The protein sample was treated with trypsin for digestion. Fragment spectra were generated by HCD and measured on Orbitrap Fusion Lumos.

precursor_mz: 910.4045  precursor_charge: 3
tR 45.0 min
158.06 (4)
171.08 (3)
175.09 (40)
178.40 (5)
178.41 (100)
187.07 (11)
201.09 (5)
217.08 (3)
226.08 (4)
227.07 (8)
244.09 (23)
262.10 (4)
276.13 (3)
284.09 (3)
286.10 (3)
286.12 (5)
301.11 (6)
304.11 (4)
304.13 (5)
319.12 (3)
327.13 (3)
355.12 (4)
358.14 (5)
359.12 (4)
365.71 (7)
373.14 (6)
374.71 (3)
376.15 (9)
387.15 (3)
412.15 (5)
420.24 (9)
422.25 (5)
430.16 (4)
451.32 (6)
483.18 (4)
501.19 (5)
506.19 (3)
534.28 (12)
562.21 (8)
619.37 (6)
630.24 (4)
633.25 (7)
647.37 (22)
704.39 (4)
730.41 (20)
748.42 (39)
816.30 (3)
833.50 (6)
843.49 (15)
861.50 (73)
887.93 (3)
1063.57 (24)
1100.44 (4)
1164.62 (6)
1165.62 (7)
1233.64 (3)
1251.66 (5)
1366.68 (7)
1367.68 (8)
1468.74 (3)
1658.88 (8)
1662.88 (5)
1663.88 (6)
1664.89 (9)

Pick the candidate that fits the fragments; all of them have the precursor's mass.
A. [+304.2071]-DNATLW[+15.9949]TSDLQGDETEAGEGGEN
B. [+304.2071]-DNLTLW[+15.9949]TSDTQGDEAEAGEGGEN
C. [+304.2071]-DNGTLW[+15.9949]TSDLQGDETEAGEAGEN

B, namely [+304.2071]-DNLTLW[+15.9949]TSDTQGDEAEAGEGGEN.

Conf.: 90%
Peaks accounted for: 262.10 -> y2 +EN, 319.12 -> y3 +G, 376.15 -> y4 +G, 562.21 -> y6 +GE, 633.25 -> y7 +A, 420.24 -> b1 +[+304.2071]-D, 534.28 -> b2 +N, 647.37 -> b3 +L, 748.42 -> b4 +T, 861.50 -> b5 +L, 1063.57 -> b6 +W[+15.9949], 1164.62 -> b7 +T, 1251.66 -> b8 +S, 1366.68 -> b9 +D, 244.09 -> y2-H2O, 301.11 -> y3-H2O, 358.14 -> y4-H2O, 359.12 -> y4-NH3, 816.30 -> y9-NH3, 730.41 -> b4-H2O, 843.49 -> b5-H2O, 1233.64 -> b8-H2O, 619.37 -> a3, 833.50 -> a5, 187.07 -> internal GE, 201.09 -> internal EA, 217.08 -> internal DT, 276.13 -> internal W[+15.9949]T-CO, 286.10 -> internal TSD-H2O, 286.12 -> internal W[+15.9949]T-H2O, 304.11 -> internal TSD, 304.13 -> internal W[+15.9949]T, 373.14 -> internal GDEA, 387.15 -> internal EAGE, 430.16 -> internal QGDE, 506.19 -> internal W[+15.9949]TSD, 1165.62 -> b7 M+1, 1367.68 -> b9 M+1